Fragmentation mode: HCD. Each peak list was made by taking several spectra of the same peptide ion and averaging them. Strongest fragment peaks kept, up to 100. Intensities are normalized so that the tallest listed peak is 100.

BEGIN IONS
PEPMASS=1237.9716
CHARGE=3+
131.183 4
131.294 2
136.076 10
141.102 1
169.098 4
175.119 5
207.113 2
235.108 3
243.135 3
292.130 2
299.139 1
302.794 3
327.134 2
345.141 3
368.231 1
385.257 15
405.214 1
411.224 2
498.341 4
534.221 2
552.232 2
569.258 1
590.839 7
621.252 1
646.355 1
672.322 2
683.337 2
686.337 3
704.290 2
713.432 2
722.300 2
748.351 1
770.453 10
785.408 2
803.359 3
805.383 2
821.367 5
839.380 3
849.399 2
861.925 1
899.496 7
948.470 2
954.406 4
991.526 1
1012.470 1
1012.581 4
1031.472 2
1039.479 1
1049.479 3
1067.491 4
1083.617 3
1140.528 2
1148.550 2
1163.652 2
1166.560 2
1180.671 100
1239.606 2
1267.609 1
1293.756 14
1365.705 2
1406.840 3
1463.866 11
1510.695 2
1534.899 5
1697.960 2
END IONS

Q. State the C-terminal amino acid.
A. Arginine, symbol R.

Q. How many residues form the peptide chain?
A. Number of residues: 35.

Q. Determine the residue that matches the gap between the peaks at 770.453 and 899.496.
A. The step is 129.043; glutamate (E) has residue mass 129.043 and matches it.

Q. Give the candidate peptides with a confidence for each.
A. AYSETSTVDIVTGADVLEYYAGLIPALEGSQIPLR
Reliability: very high
Also possible: none in contention

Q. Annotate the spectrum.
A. 175.12 y1; 385.26 y3; 498.34 y4; 713.43 y6; 770.45 y7; 899.50 y8; 1012.58 y9; 1083.62 y10; 1180.67 y11; 590.84 y11++; 1293.76 y12; 1406.84 y13; 1463.87 y14; 1534.90 y15; 1697.96 y16; 235.11 b2; 552.23 b5; 839.38 b8; 954.41 b9; 1067.49 b10; 1166.56 b11; 1267.61 b12; 1510.70 b15; 368.23 y3-NH3; 1163.65 y11-NH3; 534.22 b5-H2O; 621.25 b6-H2O; 722.30 b7-H2O; 821.37 b8-H2O; 1049.48 b10-H2O; 1148.55 b11-H2O; 207.11 a2; 1239.61 a12; 141.10 int(PA-CO); 169.10 int(PA); 243.14 int(LE); 292.13 int(YAG); 299.14 int(YY-CO); 327.13 int(YY); 345.14 int(TGAD); 405.21 int(YAGL); 411.22 int(PALE); 569.26 int(LEYY); 136.08 imm(Y)

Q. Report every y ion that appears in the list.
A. y1, y3, y4, y6, y7, y8, y9, y10, y11, y12, y13, y14, y15 and y16.

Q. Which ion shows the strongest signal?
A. The ion at m/z 1180.671 is y11, corresponding to the last 11 residues (PALEGSQIPLR), charge 1+.